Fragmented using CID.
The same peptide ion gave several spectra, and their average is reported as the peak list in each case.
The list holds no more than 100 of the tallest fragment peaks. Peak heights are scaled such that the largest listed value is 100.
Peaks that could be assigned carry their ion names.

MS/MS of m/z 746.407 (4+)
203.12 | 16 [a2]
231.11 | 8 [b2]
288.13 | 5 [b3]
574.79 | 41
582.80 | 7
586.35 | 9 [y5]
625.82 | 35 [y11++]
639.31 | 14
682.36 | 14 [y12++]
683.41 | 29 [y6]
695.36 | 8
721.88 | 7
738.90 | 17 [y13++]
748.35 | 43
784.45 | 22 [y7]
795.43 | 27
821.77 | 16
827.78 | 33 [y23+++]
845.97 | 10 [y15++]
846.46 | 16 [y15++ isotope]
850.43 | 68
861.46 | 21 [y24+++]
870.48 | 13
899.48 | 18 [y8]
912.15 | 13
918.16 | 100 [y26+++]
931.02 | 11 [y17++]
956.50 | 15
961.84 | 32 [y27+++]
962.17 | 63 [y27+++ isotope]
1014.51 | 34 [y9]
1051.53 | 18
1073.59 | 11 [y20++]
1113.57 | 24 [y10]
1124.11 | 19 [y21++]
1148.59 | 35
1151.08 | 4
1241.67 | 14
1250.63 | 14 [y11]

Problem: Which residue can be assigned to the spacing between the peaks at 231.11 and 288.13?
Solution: Observed difference: 57.02. Matching residue: glycine (G). Residue mass: 57.02.

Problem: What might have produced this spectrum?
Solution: VMGITPHTDGLGLTLLLHVDDTPGLQIR
Est. probability: 0.99

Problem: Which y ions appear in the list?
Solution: y5, y6, y7, y8, y9, y10, y11, y12, y13, y15, y17, y20, y21, y23, y24, y26 and y27.

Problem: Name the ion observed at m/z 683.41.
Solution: The signal at m/z 683.41 is annotated y6: the last 6 residues (PGLQIR), charge 1+.